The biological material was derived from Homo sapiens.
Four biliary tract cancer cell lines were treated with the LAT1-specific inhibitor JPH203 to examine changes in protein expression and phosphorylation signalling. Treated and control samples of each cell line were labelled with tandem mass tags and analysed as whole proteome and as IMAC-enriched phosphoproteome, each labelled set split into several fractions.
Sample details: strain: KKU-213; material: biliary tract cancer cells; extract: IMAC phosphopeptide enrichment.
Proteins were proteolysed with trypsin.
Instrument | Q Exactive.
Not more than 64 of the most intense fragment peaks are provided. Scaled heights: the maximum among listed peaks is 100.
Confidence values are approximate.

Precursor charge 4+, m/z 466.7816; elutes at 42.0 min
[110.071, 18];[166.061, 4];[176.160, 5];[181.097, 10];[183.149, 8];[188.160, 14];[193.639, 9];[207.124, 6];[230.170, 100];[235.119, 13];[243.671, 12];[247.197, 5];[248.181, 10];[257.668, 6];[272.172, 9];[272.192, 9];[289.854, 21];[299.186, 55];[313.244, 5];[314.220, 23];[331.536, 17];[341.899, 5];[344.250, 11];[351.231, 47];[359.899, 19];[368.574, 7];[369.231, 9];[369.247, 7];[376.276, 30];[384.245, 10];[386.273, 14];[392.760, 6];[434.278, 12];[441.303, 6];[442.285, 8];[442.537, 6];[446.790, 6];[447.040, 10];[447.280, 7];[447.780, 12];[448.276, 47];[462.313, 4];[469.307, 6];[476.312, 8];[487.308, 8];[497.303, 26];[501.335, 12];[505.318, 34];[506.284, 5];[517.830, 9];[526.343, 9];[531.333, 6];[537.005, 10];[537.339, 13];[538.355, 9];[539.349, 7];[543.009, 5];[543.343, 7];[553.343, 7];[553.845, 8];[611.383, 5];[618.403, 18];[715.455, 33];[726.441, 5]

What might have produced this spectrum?
(tmt)-RQPK(tmt)T(ph)PLEK(tmt), probability 0.99

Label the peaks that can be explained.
{"b1++": 193.639, "intact tag": 230.170, "b2++": 257.668, "y1+": 376.276, "b1+": 386.273, "p-H3PO4++++": 442.285, "p-H3PO4++++ isotope": 442.537, "b4-NH3++": 476.312, "y2-H2O+": 487.308, "b2-NH3+": 497.303, "y2+": 505.318, "b5-H3PO4++": 526.343, "b3+": 611.383, "y3+": 618.403, "y4+": 715.455}

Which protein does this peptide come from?
Proliferation marker protein Ki-67 (MKI67, P46013), residues 1389 to 1397.